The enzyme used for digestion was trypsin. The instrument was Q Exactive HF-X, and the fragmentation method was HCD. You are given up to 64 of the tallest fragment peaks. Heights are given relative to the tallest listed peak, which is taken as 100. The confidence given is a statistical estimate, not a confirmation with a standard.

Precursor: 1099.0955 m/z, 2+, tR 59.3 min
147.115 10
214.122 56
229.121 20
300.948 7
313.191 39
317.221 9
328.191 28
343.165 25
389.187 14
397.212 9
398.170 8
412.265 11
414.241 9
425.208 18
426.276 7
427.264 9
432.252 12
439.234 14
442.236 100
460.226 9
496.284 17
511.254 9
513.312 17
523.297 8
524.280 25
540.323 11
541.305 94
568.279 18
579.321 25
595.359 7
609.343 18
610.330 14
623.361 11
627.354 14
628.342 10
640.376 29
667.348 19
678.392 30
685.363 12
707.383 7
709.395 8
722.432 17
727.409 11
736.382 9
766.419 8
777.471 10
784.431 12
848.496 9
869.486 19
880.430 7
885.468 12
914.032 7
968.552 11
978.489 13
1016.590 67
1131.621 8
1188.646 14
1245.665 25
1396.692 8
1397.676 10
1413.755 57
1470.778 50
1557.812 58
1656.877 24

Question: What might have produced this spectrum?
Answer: VNVEVVSGPAGGDPAAVVFDAVK (0.99)

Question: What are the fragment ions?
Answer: y(1) = 147.115, b(2) = 214.122, internal VE = 229.121, b(3) = 313.191, y(3) = 317.221, internal VEV = 328.191, internal NVE = 343.165, internal PAGGD = 398.170, y(4)-H2O = 414.241, b(4)-NH3 = 425.208, internal VEVV = 427.264, y(4) = 432.252, b(4) = 442.236, a(5) = 513.312, b(5)-H2O = 523.297, b(5)-NH3 = 524.280, b(5) = 541.305, y(5) = 579.321, b(6) = 640.376, y(6) = 678.392, y(15)^2 = 707.383, b(7)-H2O = 709.395, b(7) = 727.409, b(8)-H2O = 766.419, b(8) = 784.431, y(8) = 848.496, y(10) = 1016.590, y(11) = 1131.621, y(12) = 1188.646, y(13) = 1245.665, y(15) = 1413.755, y(16) = 1470.778, y(17) = 1557.812, y(18) = 1656.877

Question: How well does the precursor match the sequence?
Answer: From the calculated m/z, 1099.0786, an error of +15.4 ppm follows.

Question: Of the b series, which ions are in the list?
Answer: b2, b3, b4, b5, b6, b7 and b8.

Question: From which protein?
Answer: Signal recognition particle receptor FtsY (ftsY, A0AAW9JYK7, Carnobacterium maltaromaticum), residues 177 to 199.